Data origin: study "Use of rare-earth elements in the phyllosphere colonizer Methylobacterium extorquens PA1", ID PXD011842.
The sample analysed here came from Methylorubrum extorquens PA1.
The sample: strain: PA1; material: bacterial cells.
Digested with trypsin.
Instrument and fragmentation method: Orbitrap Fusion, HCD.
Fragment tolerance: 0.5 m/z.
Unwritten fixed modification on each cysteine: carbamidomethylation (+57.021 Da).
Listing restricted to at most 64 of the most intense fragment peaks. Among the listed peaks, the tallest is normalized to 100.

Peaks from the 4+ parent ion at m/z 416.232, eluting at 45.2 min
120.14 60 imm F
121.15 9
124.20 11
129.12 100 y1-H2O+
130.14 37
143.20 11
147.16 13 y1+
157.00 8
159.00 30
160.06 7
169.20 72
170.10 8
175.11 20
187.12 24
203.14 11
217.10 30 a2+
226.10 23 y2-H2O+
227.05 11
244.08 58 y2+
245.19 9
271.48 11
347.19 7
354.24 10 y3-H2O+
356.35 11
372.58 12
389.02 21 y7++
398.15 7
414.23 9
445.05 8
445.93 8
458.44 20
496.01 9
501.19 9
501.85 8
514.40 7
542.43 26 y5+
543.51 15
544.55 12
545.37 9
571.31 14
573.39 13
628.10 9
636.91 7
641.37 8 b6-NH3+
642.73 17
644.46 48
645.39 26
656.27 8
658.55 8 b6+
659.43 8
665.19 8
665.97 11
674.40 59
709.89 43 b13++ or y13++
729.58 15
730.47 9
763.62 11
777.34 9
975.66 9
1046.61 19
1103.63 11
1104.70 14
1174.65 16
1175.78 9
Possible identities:
1) IMAGERLDSFGLKPK (confidence 99%)
Calculated monoisotopic mass: 1660.8971 Da
Matched intensity: 34%
Bonds covered: 5 of 14
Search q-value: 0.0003
Residues whose order the peaks leave open: I1-R6, L7-D8, S9-F10, G11-K13